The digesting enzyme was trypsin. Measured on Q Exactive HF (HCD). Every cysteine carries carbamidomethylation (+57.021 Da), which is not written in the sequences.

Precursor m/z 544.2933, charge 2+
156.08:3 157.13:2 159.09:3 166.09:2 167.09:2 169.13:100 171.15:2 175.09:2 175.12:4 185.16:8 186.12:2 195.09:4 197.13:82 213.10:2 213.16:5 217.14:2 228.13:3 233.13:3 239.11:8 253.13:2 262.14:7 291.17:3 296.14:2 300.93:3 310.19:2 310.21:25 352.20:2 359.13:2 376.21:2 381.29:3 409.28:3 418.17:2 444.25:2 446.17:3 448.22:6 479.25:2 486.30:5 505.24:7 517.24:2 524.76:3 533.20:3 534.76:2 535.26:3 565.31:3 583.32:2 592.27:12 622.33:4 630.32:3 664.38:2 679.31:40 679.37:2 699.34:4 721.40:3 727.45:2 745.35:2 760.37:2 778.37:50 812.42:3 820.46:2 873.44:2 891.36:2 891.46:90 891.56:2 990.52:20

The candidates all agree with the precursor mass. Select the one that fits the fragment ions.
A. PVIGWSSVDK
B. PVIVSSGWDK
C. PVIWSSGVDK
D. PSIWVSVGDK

Answer: B

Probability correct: 99%
Peak assignments: 262.14 [y2], 448.22 [y3], 505.24 [y4], 592.27 [y5], 679.31 [y6], 778.37 [y7], 891.46 [y8], 990.52 [y9], 197.13 [b2], 310.21 [b3], 409.28 [b4], 760.37 [y7-H2O], 873.44 [y8-H2O], 169.13 [a2], 381.29 [a4], 185.16 [VI-CO internal], 213.16 [VI internal], 359.13 [GWD internal], 418.17 [SSGW internal], 446.17 [SGWD internal], 159.09 [Imm-W]